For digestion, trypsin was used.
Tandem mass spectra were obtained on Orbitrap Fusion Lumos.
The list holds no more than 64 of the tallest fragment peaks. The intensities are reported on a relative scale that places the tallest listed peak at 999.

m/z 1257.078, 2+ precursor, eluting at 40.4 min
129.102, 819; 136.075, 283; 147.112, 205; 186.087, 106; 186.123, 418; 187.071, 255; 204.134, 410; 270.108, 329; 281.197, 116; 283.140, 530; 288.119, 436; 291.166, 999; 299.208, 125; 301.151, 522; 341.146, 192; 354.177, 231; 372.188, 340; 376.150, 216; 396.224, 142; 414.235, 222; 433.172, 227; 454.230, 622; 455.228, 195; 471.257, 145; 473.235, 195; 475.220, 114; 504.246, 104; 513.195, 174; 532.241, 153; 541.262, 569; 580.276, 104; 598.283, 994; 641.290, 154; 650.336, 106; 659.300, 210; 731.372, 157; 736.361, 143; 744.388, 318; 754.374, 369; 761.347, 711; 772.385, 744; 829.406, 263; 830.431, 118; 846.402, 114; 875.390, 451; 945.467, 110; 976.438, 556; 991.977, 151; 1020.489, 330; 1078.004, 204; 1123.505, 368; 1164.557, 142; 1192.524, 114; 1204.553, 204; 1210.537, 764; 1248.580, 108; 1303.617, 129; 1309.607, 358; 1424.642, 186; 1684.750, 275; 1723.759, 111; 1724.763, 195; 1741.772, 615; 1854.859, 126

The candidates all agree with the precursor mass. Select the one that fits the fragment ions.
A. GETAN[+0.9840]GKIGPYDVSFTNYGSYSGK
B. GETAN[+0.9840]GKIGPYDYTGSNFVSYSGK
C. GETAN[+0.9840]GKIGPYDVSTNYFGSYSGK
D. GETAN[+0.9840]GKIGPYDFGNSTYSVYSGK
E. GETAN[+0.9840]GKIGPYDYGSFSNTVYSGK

A
Series b and y, matched ions: 26 for A, 19 for B, 23 for C, 18 for D and 18 for E.

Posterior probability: 0.99
Assignments: y3 = 291.166, y6 = 598.283, y1-18 = 129.102, y11 = 1210.537, b8 = 772.385, y7 = 761.347, y4 = 454.230, y16 = 1741.772, y5 = 541.262, y9 = 976.438, internal N[+0.9840]GK = 301.151, y8 = 875.390, b3 = 288.119, y2-18 = 186.123, y2 = 204.134, b8-18 = 754.374, y10 = 1123.505, y12 = 1309.607, internal AN[+0.9840]GK = 372.188, y19^2 = 1020.489, b3-18 = 270.108, a8 = 744.388, imm Y = 136.075, y15 = 1684.750, b9 = 829.406, b2 = 187.071, internal GPYD = 433.172, internal N[+0.9840]GKI = 414.235, internal PYD = 376.150, b7 = 659.300, y1 = 147.112, y20^2 = 1078.004, b12 = 1204.553, y16-18 isotope = 1724.763, b4-18 = 341.146, y13 = 1424.642, b6-18 = 513.195, b7-18 = 641.290, y18^2 = 991.977, b13 = 1303.617, y17 = 1854.859, internal GKI = 299.208, internal PYDV = 475.220, y11-18 = 1192.524, y16-18 = 1723.759, y6-18 = 580.276